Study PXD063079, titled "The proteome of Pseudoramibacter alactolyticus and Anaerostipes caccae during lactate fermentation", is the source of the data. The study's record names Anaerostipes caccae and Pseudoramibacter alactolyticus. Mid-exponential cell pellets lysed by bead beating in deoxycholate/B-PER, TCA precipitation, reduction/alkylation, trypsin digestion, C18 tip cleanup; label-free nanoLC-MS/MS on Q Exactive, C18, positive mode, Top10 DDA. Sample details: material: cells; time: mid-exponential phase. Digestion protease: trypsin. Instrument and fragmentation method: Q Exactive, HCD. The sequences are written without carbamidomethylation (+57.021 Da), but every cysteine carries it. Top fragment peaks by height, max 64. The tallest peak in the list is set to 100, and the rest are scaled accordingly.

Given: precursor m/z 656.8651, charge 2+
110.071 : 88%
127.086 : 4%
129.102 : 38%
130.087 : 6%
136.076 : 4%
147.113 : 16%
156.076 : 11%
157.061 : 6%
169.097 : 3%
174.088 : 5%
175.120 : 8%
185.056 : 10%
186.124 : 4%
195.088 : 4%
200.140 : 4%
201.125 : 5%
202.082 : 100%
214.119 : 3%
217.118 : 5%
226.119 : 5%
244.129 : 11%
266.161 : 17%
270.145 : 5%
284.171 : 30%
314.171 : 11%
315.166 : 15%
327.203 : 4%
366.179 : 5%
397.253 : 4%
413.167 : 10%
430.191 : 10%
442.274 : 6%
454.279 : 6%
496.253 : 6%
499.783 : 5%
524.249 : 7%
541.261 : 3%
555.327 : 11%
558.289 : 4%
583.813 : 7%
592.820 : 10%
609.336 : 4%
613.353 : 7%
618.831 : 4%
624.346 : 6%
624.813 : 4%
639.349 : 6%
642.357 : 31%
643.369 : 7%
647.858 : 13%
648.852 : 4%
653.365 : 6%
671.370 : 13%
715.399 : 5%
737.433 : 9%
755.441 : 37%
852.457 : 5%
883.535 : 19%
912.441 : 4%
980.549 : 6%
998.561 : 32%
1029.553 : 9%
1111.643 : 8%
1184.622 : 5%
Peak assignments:
  147.113 y1
  284.171 y2
  397.253 y3
  454.279 y4
  555.327 y5
  642.357 y6
  755.441 y7
  883.535 y8
  442.274 y8^2
  998.561 y9
  499.783 y9^2
  1111.643 y10
  613.353 y11^2
  202.082 b2
  315.166 b3
  430.191 b4
  558.289 b5
  671.370 b6
  1029.553 b10
  583.813 b11^2
  129.102 y1-H2O
  130.087 y1-NH3
  266.161 y2-H2O
  624.346 y6-H2O
  737.433 y7-H2O
  980.549 y9-H2O
  185.056 b2-NH3
  413.167 b4-NH3
  541.261 b5-NH3
  653.365 b6-H2O
  174.088 a2
  647.858 precursor-H2O^2
  201.125 internal LS
  244.129 internal DK
  110.071 immonium H
Best match: SNIDKLSTGLHK [0.99]
Molecular formula: C56H97N17O19
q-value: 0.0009
Precursor neutral mass: 1311.716 Da
Residues the ladder does not order: none